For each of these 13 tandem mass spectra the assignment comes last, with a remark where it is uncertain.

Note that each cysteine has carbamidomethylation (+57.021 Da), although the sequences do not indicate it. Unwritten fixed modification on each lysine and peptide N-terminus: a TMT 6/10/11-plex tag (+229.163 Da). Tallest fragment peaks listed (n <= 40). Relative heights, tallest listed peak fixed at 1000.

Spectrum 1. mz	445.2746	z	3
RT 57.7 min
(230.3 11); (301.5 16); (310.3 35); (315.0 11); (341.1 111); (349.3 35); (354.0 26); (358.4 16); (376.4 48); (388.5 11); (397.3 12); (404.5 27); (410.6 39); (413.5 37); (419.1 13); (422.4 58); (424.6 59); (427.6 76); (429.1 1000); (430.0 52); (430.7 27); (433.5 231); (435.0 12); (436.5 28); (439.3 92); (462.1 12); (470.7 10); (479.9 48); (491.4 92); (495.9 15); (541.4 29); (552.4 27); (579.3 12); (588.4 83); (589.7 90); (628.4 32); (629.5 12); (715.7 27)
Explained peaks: 439.3 (precursor-18^3+), 491.4 (y2), 422.4 (b6^2+), 376.4 (y1), 479.9 (b7^2+), 413.5 (b6-18^2+), 349.3 (b5-18^2+), 310.3 (y3^2+), 628.4 (b4), 541.4 (b3), 715.7 (b5), 354.0 (y4^2+), 629.5 (b4 13C)
Match: VVLSSQDK [90%]

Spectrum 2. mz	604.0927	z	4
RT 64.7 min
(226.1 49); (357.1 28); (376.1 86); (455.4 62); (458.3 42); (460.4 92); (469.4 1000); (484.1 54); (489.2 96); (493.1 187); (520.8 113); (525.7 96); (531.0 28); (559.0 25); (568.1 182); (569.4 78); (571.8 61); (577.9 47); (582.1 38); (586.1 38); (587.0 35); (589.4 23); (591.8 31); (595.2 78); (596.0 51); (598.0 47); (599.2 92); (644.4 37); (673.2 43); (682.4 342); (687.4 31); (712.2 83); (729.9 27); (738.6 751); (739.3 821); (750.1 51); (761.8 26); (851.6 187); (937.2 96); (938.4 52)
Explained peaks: 469.4 (y8^2+), 739.3 (b9^2+), 682.4 (b8^2+), 851.6 (b11^2+), 520.8 (b5^2+), 937.2 (y8), 525.7 (y9^2+), 460.4 (y8-18^2+ or y8-17^2+), 599.2 (y5), 712.2 (y6), 569.4 (b6^2+), 484.1 (y4), 938.4 (y8 13C), 687.4 (y12^2+)
Match: KVPEQPPELPQLDSQHL [99%]

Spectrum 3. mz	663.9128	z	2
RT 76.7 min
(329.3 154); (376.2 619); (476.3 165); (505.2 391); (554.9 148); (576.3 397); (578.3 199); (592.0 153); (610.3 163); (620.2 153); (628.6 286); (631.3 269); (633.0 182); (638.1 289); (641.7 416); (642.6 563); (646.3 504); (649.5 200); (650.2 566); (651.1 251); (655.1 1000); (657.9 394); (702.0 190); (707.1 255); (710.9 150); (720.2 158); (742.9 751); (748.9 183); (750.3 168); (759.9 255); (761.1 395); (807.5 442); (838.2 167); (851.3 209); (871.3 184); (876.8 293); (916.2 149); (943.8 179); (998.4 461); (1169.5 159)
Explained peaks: 655.1 (precursor-18^2+), 376.2 (y1), 998.4 (y6), 851.3 (y5), 750.3 (y4), 838.2 (b5), 476.3 (b2), 329.3 (b1)
Match: VFTFNIK [98%]

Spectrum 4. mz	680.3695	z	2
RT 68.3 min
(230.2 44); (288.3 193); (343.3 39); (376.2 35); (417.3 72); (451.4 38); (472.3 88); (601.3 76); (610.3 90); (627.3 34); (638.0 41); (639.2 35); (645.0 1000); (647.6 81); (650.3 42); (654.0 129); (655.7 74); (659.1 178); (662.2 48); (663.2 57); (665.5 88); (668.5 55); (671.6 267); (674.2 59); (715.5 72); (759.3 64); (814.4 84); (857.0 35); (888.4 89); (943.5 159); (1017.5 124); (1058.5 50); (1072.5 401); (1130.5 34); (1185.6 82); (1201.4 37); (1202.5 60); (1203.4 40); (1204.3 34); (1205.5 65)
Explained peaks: 1072.5 (b7), 671.6 (precursor-18^2+), 288.3 (y2), 943.5 (b6), 1017.5 (y8), 888.4 (y7), 472.3 (b2), 1185.6 (b8), 417.3 (y3), 715.5 (b4), 343.3 (b1), 627.3 (y5-18)
Match: LEQDDLELR [99%]

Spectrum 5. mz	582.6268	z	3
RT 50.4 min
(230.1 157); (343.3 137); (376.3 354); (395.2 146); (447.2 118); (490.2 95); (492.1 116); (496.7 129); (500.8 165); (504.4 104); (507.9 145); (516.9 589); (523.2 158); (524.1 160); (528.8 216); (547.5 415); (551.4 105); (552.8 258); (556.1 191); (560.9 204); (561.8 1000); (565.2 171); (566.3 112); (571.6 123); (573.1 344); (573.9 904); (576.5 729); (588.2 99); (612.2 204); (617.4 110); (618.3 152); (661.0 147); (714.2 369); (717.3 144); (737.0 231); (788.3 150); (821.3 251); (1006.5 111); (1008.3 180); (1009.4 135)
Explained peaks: 576.5 (precursor-18^3+), 516.9 (y9^2+), 714.2 (b4), 821.3 (y7), 612.2 (b9^2+), 556.1 (b8^2+), 523.2 (y4), 618.3 (y5-18), 395.2 (y3), 492.1 (b7^2+)
Match: EPEEPNGQIQGYR [90%]

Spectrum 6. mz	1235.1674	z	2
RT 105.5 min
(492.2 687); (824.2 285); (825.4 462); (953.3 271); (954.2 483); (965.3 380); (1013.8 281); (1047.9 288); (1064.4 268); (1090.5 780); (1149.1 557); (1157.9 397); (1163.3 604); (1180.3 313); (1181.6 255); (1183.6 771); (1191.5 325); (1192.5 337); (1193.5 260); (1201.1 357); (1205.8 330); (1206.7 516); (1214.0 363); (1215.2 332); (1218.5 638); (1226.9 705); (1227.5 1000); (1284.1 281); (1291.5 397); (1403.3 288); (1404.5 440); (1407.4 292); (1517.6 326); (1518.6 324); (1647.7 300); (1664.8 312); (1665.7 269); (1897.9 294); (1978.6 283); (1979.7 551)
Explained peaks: 492.2 (b2), 1191.5 (b9), 953.3 (y8)
Match: FDVNTSAVQVLIEHIGNLDR [90%]

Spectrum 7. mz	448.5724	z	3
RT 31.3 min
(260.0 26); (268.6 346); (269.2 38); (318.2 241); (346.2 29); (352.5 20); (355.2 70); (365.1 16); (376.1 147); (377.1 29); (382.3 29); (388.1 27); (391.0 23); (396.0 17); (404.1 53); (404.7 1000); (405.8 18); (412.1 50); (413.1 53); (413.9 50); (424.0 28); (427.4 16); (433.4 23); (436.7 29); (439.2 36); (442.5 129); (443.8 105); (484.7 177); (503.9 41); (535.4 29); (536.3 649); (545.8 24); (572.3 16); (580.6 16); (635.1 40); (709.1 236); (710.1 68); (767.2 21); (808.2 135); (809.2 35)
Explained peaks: 404.7 (b6^2+), 536.3 (y2), 268.6 (y2^2+), 318.2 (y3^2+), 709.1 (b5), 484.7 (b7^2+), 376.1 (y1), 808.2 (b6), 442.5 (precursor-18^3+), 710.1 (b5 13C), 635.1 (y3), 809.2 (b6 13C), 377.1 (y1 13C)
Match: DGGSYVCK [95%]

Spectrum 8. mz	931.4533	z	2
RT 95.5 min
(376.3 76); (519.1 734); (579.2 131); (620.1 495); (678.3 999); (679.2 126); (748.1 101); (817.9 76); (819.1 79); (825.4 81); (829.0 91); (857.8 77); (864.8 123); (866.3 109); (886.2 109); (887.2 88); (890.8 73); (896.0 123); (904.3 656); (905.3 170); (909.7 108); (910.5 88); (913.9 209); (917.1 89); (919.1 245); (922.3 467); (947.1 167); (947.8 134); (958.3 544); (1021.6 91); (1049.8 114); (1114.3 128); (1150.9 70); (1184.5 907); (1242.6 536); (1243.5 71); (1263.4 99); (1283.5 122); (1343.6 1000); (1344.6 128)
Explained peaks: 1343.6 (b9), 678.3 (b3), 1184.5 (y11), 519.1 (y5), 904.3 (b5), 958.3 (y9), 1242.6 (b8), 620.1 (y6), 922.3 (precursor-18^2+), 905.3 (b5 13C), 579.2 (b2), 1344.6 (b9 13C), 679.2 (b3 13C), 1283.5 (y12), 886.2 (b5-18), 748.1 (y7), 1243.5 (b8 13C)
Match: YWVPEPLQTPGCAD [90%]

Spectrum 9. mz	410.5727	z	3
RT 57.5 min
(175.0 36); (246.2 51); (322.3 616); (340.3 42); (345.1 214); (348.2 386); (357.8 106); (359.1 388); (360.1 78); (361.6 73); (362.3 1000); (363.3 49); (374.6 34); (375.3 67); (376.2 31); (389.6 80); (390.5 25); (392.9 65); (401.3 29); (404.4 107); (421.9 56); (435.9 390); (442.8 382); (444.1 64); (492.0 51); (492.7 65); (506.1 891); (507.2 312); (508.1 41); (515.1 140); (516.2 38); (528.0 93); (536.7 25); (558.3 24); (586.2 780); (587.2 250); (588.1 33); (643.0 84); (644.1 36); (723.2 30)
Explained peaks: 362.3 (b5^2+), 506.1 (y4), 586.2 (b4), 322.3 (y5^2+), 435.9 (b6^2+), 359.1 (y3), 442.8 (y8^2+), 507.2 (y4 13C), 587.2 (b4 13C), 345.1 (b1), 515.1 (b3), 404.4 (precursor-18^3+), 357.8 (y6^2+), 528.0 (b8^2+), 360.1 (y3 13C), 444.1 (b2), 246.2 (y2), 516.2 (b3 13C), 175.0 (y1), 723.2 (b5)
Match: DVAAHFLAR isolated at M+1 [90%] / ERAGARGQR [5%]
Another sequence also explains some of the peaks.

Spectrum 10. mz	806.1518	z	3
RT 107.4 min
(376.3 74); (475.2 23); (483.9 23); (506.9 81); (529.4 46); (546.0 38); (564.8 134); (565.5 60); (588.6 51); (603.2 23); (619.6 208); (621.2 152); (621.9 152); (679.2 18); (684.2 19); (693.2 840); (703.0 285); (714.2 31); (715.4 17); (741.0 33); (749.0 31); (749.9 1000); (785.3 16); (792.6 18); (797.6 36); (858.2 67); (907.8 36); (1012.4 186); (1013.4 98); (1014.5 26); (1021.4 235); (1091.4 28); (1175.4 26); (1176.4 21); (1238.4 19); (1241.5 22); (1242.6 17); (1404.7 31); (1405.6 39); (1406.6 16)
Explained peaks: 703.0 (b11^2+), 1021.4 (b17^2+), 1012.4 (y7), 621.2 (b10^2+), 564.8 (b9^2+), 1013.4 (y7 13C), 506.9 (y7^2+), 376.3 (y1), 588.6 (y8^2+), 1404.7 (b11), 1175.4 (y8), 475.2 (y2), 603.2 (y3), 1241.5 (b10), 1176.4 (y8 13C), 1242.6 (b10 13C)
Match: LISAVLCAALYPNVVQVK [90%]

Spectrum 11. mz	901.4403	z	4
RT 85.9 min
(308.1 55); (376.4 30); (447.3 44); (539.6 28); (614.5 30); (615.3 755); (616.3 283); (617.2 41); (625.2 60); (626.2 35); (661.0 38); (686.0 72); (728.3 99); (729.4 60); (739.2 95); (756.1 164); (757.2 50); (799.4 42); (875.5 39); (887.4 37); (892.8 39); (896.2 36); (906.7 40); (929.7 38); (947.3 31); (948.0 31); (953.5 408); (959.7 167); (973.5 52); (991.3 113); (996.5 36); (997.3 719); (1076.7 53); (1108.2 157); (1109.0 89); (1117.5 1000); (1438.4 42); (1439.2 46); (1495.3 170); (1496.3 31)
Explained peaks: 1117.5 (b19^2+), 615.3 (y4), 953.5 (b7), 616.3 (y4 13C), 1108.2 (b19-18^2+), 728.3 (y5), 686.0 (y12^2+), 729.4 (y5 13C), 308.1 (y4^2+), 447.3 (y2), 799.4 (y6), 1438.4 (b26^2+), 661.0 (b11-98^2+), 947.3 (y27-98^3+), 376.4 (y1)
Match: SAT(ph)PATDGRAT(ph)PATEESTVPATQSSALPAAK [25%] / S(ph)ATPATDGRAT(ph)PATEESTVPATQSSALPAAK [10%] / S(ph)AT(ph)PATDGRATPATEESTVPATQSSALPAAK [5%] / SAT(ph)PATDGRATPATEES(ph)TVPATQSSALPAAK [5%]
The fragments leave the site open.

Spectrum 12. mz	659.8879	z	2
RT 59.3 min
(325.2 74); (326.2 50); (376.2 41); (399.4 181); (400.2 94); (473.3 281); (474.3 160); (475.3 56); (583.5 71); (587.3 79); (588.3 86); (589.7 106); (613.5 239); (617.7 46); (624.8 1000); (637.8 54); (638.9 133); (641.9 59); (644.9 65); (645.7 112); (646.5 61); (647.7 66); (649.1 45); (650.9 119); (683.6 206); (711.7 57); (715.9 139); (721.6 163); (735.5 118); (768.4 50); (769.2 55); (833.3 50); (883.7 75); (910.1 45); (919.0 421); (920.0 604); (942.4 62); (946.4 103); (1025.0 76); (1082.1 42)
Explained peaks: 650.9 (precursor-18^2+), 946.4 (b7), 942.4 (y9), 833.3 (b6)
Match: FGSLQALPTR [75%]

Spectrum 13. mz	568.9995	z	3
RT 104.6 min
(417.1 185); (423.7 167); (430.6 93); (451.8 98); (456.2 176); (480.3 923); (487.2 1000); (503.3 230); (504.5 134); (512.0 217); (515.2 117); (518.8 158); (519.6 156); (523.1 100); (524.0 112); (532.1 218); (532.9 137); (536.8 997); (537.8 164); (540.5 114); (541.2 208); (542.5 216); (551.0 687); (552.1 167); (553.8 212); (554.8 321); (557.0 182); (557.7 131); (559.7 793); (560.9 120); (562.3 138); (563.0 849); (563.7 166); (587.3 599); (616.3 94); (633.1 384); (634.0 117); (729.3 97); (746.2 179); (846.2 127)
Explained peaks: 536.8 (b7^2+), 480.3 (b6^2+), 563.0 (precursor-18^3+), 587.3 (b8^2+), 633.1 (y5), 532.1 (y4), 417.1 (y3), 746.2 (y6), 634.0 (y5 13C)
Match: NLILYLLTDQNR [99%]

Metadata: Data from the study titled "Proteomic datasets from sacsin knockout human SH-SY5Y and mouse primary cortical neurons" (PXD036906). The sample analysed here came from Mus musculus. Peptides were generated by digestion with trypsin. Fragmentation by CID. Fragment masses are of low resolution, good to about 0.5 m/z.